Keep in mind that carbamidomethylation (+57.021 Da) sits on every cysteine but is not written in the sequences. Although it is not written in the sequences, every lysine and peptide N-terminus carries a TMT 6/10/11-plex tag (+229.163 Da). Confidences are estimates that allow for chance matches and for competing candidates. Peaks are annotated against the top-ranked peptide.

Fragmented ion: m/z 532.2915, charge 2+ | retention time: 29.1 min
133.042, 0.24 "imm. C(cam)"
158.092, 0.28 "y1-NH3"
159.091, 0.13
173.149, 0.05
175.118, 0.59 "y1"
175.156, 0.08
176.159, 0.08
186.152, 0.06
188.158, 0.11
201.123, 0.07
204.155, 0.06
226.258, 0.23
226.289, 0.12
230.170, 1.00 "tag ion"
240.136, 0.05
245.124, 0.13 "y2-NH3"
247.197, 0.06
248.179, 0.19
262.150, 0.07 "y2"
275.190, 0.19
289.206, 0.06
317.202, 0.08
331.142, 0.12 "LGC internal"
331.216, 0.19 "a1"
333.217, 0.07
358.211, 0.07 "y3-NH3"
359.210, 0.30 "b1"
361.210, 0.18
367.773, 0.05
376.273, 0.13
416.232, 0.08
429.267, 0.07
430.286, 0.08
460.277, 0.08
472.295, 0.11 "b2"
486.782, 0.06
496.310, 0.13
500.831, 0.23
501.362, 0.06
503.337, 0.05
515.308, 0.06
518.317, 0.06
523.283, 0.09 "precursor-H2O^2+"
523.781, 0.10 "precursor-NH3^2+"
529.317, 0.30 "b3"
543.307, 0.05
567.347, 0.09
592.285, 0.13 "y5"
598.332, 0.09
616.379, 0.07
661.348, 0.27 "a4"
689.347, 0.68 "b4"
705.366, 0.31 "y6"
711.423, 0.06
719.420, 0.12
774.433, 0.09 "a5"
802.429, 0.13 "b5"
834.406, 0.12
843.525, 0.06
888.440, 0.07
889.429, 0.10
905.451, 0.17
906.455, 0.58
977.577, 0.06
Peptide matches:
* ELGCLSR	98%
PTMs: only the fixed ones; Formula: C41[13C]4H79N12[15N]O14S; Calculated monoisotopic mass: 1062.5695 Da; Explained intensity: 53%; Cleavages seen: 6 of 6; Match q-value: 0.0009; From protein: Sorting and assembly machinery component 50 homolog (SAMM50, Q9Y512); Measured neutral mass: 1062.568 Da

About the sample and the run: Sampled organism(s): Homo sapiens. Sample conditions: strain: SaOS-2; material: osteosarcoma cells; tmt mix: MST4 overexpression and empty vector control, three replicates each. Proteins were proteolysed with trypsin. Instrument: Orbitrap Fusion (fragmentation by HCD).